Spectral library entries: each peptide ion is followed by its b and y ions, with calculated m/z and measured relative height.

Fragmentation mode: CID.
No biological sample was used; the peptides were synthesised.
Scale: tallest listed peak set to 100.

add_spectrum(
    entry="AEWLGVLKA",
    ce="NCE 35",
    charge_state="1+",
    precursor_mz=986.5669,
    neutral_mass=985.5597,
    mz_array=np.array([331.234, 387.166, 430.302, 487.324, 500.250, 557.272, 600.408, 656.340, 769.424, 786.487, 897.519, 915.530]),
    intensity_array=np.array([4, 11, 5, 19, 10, 27, 15, 100, 76, 51, 16, 12]),
    label=["y(3)", "b(3)", "y(4)", "y(5)", "b(4)", "b(5)", "y(6)", "b(6)", "b(7)", "y(7)", "b(8)", "y(8)"]
)

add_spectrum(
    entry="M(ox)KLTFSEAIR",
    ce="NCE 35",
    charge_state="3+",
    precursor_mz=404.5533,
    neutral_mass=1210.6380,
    mz_array=np.array([175.119, 180.124, 195.114, 244.645, 245.638, 276.138, 288.161, 288.203, 319.173, 359.240, 361.695, 362.689, 389.222, 412.219, 427.210, 462.728, 468.761, 488.283, 490.269, 519.270, 532.809, 575.315, 637.338, 722.383, 724.370, 823.431, 853.412, 924.450]),
    intensity_array=np.array([17, 2, 1, 12, 4, 5, 100, 100, 38, 83, 39, 50, 7, 5, 41, 22, 6, 53, 13, 4, 6, 43, 42, 3, 14, 1, 2, 1]),
    label=["y(1)", "y(3)^2+", "b(3)^2+", "y(4)^2+", "b(4)^2+", "b(2)", "y(5)^2+", "y(2)", "b(5)^2+", "y(3)", "y(6)^2+", "b(6)^2+", "b(3)", "y(7)^2+", "b(7)^2+", "b(8)^2+", "y(8)^2+", "y(4)", "b(4)", "b(9)^2+", "y(9)^2+", "y(5)", "b(5)", "y(6)", "b(6)", "y(7)", "b(7)", "b(8)"]
)

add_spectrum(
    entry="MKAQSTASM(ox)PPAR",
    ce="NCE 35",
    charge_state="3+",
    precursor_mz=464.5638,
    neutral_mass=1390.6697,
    mz_array=np.array([166.094, 172.108, 175.119, 220.634, 230.123, 246.156, 260.143, 273.639, 294.152, 324.163, 331.180, 337.668, 343.209, 359.681, 373.187, 423.711, 440.262, 459.238, 476.715, 525.241, 531.256, 546.270, 566.774, 587.297, 609.286, 630.822, 647.318, 674.329, 718.355, 745.366, 805.387, 846.414, 933.446, 952.423]),
    intensity_array=np.array([1, 1, 2, 12, 1, 1, 4, 1, 10, 2, 2, 12, 7, 3, 5, 5, 100, 1, 21, 1, 1, 3, 4, 7, 1, 5, 3, 11, 10, 6, 4, 1, 1, 4]),
    label=["b(3)^2+", "y(3)^2+", "y(1)", "y(4)^2+", "b(4)^2+", "y(2)", "b(2)", "b(5)^2+", "y(5)^2+", "b(6)^2+", "b(3)", "y(6)^2+", "y(3)", "b(7)^2+", "y(7)^2+", "y(8)^2+", "y(4)", "b(4)", "b(9)^2+", "b(10)^2+", "y(10)^2+", "b(5)", "y(11)^2+", "y(5)", "b(12)^2+", "y(12)^2+", "b(6)", "y(6)", "b(7)", "y(7)", "b(8)", "y(8)", "y(9)", "b(9)"]
)

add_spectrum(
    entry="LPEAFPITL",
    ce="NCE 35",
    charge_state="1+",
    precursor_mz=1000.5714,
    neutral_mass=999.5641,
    mz_array=np.array([340.187, 346.234, 411.224, 443.286, 558.292, 590.355, 655.345, 661.392, 768.429, 790.435, 869.477, 887.487]),
    intensity_array=np.array([4, 1, 7, 66, 100, 26, 20, 5, 70, 2, 52, 12]),
    label=["b(3)", "y(3)", "b(4)", "y(4)", "b(5)", "y(5)", "b(6)", "y(6)", "b(7)", "y(7)", "b(8)", "y(8)"]
)